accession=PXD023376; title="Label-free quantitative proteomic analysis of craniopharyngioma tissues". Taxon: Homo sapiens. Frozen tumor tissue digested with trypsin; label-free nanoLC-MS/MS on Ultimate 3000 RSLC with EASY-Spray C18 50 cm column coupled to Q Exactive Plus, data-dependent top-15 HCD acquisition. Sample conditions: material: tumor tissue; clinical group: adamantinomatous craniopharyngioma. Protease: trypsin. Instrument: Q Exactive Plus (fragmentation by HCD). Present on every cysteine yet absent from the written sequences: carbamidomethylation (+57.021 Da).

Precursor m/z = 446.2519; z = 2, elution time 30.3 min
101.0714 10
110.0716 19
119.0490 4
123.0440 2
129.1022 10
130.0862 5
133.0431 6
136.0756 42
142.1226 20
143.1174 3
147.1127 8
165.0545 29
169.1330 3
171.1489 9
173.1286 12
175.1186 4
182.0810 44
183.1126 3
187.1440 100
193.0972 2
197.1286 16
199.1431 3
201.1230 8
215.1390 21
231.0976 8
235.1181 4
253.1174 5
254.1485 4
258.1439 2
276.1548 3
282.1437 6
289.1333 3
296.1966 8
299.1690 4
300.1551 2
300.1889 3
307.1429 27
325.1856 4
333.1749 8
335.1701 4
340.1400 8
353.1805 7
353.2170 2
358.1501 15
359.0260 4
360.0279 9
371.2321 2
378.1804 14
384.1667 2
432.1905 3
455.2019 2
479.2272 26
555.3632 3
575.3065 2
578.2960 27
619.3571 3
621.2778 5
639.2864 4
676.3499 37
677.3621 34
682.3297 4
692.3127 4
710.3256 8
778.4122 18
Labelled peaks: y1 (147.1127), y2 (307.1429), y3 (378.1804), y4 (479.2272), y5 (578.2960), y6 (677.3621), y7 (778.4122), b2 (215.1390), y1-H2O (129.1022), y1-NH3 (130.0862), y2-H2O (289.1333), b2-H2O (197.1286), b3-H2O (296.1966), a2 (187.1440), internal VV-CO (171.1489), internal TV-CO (173.1286), internal TV-H2O (183.1126), internal VV (199.1431), internal TV (201.1230), internal TVV (300.1889), internal VTAC (432.1905), Imm-C(cam) (133.0431)
Best match: ITVVTACK (99%)
Elemental formula: C38H70N10O12S
Monoisotopic mass: 890.4895 Da
Error: -0.3 ppm
Neutral mass: 890.489 Da
Order taken from the database: none